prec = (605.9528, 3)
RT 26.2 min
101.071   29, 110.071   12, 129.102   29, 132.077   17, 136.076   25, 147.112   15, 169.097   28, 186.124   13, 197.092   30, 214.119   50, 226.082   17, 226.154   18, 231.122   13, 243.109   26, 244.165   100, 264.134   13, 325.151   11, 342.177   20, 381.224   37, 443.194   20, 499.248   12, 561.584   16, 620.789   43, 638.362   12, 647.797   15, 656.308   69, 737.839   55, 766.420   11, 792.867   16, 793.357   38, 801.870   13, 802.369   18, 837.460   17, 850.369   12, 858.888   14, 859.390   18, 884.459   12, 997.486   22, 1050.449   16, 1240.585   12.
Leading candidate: VNQYANEC[Carbamidomethyl]AQEKHPK
Match confidence: 0.99
Theoretical neutral mass: 1814.8370 Da | Mass error: -0.2 ppm | Protein: Spectrin alpha chain, erythrocytic 1 (Spta1, P08032) | Position in protein: 215-229 | Taxon: Mus musculus
Fragment ions:
| m/z | ion |
|---|---|
| 101.071 | Imm-Q |
| 110.071 | Imm-H |
| 129.102 | y1-H2O |
| 136.076 | Imm-Y |
| 147.112 | y1 |
| 186.124 | a2 |
| 197.092 | b2-NH3 |
| 214.119 | b2 |
| 226.154 | y2-H2O |
| 243.109 | int NQ |
| 244.165 | y2 |
| 325.151 | b3-NH3 |
| 342.177 | b3 |
| 381.224 | y3 |
| 499.248 | y8^2 |
| 620.789 | y10^2 |
| 638.362 | y5 |
| 647.797 | y11-NH3^2 |
| 656.308 | y11^2 |
| 737.839 | y12^2 |
| 766.420 | y6 |
| 792.867 | y13-H2O^2 |
| 793.357 | y13-NH3^2 |
| 801.870 | y13^2 |
| 802.369 | y13^2 iso1 |
| 837.460 | y7 |
| 850.369 | y14-NH3^2 |
| 858.888 | y14^2 |
| 859.390 | y14^2 iso1 |
| 997.486 | y8 |

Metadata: The analysed material came from Mus musculus. The sample: genotype: wild type; material: lung; extract: integral membrane fraction (carbonate-extracted); time: adult. The proteins had been digested by trypsin.